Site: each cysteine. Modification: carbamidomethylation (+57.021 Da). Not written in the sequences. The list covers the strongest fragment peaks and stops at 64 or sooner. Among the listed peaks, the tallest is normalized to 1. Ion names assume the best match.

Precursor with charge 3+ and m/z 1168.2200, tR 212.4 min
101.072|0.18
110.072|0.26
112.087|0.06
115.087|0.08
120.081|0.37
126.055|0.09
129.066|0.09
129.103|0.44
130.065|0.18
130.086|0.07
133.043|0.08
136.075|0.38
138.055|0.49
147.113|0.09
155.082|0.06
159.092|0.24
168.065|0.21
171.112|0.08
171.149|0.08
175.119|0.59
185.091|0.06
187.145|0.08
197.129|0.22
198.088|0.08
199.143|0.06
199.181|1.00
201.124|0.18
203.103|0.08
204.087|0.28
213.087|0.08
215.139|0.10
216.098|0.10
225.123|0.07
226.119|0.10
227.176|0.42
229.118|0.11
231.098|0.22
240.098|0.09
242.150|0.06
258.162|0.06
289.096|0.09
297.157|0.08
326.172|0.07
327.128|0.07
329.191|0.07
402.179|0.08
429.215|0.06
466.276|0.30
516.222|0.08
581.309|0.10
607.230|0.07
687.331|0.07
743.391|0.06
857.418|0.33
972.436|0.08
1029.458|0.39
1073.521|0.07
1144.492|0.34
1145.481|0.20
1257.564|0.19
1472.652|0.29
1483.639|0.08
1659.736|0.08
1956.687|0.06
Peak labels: 101.072: imm(Q), 112.087: imm(R-NH3), 120.081: imm(F), 133.043: imm(C(cam)), 136.075: imm(Y), 159.092: imm(W), 171.149: internal-VV-CO, 175.119: y1, 187.145: internal-IT-CO, 197.129: internal-IT-H2O, 198.088: internal-TN-H2O, 199.143: internal-VV, 199.181: a2, 201.124: internal-VE-CO, 203.103: internal-TE-CO, 213.087: internal-TE-H2O, 215.139: internal-IT, 216.098: internal-TN, 227.176: b2, 229.118: internal-VE, 231.098: internal-TE, 242.150: internal-QL, 289.096: internal-CQ, 402.179: internal-CQL, 429.215: y6²⁺, 466.276: y3, 516.222: internal-NCQL, 581.309: y4, 857.418: y6, 972.436: y7, 1029.458: y8, 1073.521: b9, 1144.492: y9, 1257.564: y10, 1472.652: y12
Plausible peptides:
- LITETNCQLWVVEEQSVSQIDGDFEDYKR selected as M+1	very likely, 85%
Formula: C152H233N39O54S
Calculated monoisotopic mass: 3500.6406 Da
Share of listed intensity explained: 66%
Bond coverage: 11 of 28
From protein: ATP-binding cassette sub-family F member 1 (ABCF1, Q8NE71)
Residues: 801-829
Observed mass: 3501.638 Da (M+1 peak)
Order taken from the database: T3-L9, W10-V17, S18-Q19, F24-E25, Y27-K28

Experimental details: Sample from Homo sapiens. Sample conditions: material: peripheral blood mononuclear cells; treatment: untreated control; extract: cytoplasmic proteins; method: LC-MS/MS, Q Exactive. Cleavage enzyme: trypsin. The experiment used HCD for fragmentation.